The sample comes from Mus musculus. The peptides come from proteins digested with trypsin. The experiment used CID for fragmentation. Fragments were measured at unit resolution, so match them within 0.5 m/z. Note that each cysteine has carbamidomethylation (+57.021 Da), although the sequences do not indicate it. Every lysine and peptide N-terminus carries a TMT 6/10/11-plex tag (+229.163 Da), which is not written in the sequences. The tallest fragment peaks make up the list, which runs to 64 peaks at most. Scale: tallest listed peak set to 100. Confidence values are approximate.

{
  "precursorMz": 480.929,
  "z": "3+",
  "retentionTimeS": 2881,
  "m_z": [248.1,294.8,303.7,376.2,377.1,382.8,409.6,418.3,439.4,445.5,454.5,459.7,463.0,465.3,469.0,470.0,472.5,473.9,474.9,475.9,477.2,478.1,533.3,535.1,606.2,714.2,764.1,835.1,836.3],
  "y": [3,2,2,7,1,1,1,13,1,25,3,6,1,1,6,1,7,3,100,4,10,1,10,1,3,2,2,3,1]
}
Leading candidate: GTFDNAETK
Assignment confidence: firm
PTMs: only the fixed ones
Monoisotopic mass: 1439.7662 Da
Explained intensity: 67%
Bonds covered: 3 of 8
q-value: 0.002
Protein: Cytoplasmic dynein 1 heavy chain 1 (Dync1h1, Q9JHU4)
Position in protein: 1089-1097
Observed mass: 1439.765 Da
Order not fixed by the main ion series: G1-A6
Peaks accounted for: y1 at 376.2, y2 at 477.2, y3 at 606.2, b6 at 835.1, b6(2+) at 418.3, b8(2+) at 533.3, parent-H2O(3+) at 474.9, y1+i at 377.1, y2+i at 478.1, b6+i at 836.3